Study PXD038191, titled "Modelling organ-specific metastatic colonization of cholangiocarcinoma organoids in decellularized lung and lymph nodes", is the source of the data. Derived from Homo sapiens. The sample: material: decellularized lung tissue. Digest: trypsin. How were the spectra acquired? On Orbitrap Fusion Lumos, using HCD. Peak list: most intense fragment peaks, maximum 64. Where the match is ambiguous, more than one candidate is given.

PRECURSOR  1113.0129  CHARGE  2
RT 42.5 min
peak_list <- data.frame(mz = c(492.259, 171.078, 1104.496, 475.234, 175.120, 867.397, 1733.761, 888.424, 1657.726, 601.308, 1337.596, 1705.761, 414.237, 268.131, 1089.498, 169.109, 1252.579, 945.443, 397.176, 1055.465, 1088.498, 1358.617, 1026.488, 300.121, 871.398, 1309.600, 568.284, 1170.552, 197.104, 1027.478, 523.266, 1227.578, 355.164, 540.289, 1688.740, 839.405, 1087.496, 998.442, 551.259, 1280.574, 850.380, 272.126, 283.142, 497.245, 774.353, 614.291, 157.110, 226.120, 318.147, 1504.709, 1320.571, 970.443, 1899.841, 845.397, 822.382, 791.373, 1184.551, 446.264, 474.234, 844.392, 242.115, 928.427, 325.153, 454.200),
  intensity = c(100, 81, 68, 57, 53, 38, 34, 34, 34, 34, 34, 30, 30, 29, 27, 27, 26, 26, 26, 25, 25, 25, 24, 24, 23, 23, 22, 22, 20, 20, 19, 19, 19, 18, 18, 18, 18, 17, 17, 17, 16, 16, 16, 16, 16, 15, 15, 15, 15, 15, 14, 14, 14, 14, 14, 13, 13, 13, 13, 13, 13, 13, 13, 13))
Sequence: RGP[Oxidation]P[Oxidation]GAP[Oxidation]GEMGPQGPP[Oxidation]GEP[Oxidation]GFR
P(correct): 70%
Alternative assignments: other (confidence 30%)
Observed mass: 2224.011 Da
Peaks accounted for: {"492.259": "y4", "171.078": "internal GP[Oxidation]", "1104.496": "prec-NH3++", "475.234": "y4-NH3", "175.120": "y1", "867.397": "b9", "1733.761": "b18", "888.424": "y8", "1657.726": "y16", "1337.596": "b14", "1705.761": "a18", "268.131": "internal GPP[Oxidation]", "1252.579": "a13", "945.443": "y9", "397.176": "internal PP[Oxidation]GE", "1055.465": "b11", "1358.617": "y13", "300.121": "internal P[Oxidation]GE", "871.398": "y8-NH3", "1309.600": "a14", "568.284": "b6", "1170.552": "y11", "197.104": "b2-NH3", "1227.578": "y12", "355.164": "internal P[Oxidation]P[Oxidation]GA", "540.289": "a6", "839.405": "a9", "998.442": "b10", "551.259": "b6-NH3", "1280.574": "b13", "850.380": "b9-NH3", "283.142": "internal GPQ", "497.245": "b5", "774.353": "b16++", "614.291": "y12++", "157.110": "y1-H2O", "226.120": "internal PQ", "318.147": "internal P[Oxidation]GF", "1320.571": "b14-NH3", "970.443": "a10", "791.373": "y7", "242.115": "internal P[Oxidation]GA", "928.427": "y9-NH3", "325.153": "internal GPP[Oxidation]G"}